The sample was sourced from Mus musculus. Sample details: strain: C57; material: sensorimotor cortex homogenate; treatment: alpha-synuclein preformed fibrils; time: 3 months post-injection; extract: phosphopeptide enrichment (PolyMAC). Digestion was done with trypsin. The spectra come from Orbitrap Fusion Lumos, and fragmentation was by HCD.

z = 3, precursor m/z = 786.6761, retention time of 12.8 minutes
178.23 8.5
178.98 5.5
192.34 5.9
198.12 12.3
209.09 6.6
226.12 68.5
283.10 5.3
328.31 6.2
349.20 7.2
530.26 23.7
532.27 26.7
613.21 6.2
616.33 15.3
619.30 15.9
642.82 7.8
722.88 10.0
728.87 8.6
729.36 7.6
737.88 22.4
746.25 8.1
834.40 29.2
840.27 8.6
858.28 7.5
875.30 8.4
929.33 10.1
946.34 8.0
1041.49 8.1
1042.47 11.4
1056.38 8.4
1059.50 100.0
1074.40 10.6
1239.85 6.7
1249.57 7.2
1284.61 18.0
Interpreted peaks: {"y5": 532.27, "y6 +S": 619.30, "y8 +SQ": 834.40, "y10 +PQ": 1059.50, "y10²⁺": 530.26, "y12 +PQ": 1284.61, "y12²⁺": 642.82, "b8": 746.25, "b9 +E": 875.30, "b10 +A": 946.34, "b11 +Q": 1074.40, "y7-H2O": 729.36, "y10-H2O": 1041.49, "y10-NH3": 1042.47, "b7-H2O": 613.21, "b9-NH3": 858.28, "b10-NH3": 929.33, "b11-H2O": 1056.38, "internal-QP-CO": 198.12, "internal-QP": 226.12}
Plausible peptides: {"DGGGENTDEAQPQPQSQSPSSNK": "90%"}
Monoisotopic mass: 2357.0004 Da | Share of listed intensity explained: 76% | Bonds covered: 8 of 22 | Source protein: Serine/threonine-protein phosphatase 2A 56 kDa regulatory subunit (Ppp2r5d, Q7TNL5) | Location: 28-50 | Measured neutral mass: 2357.006 Da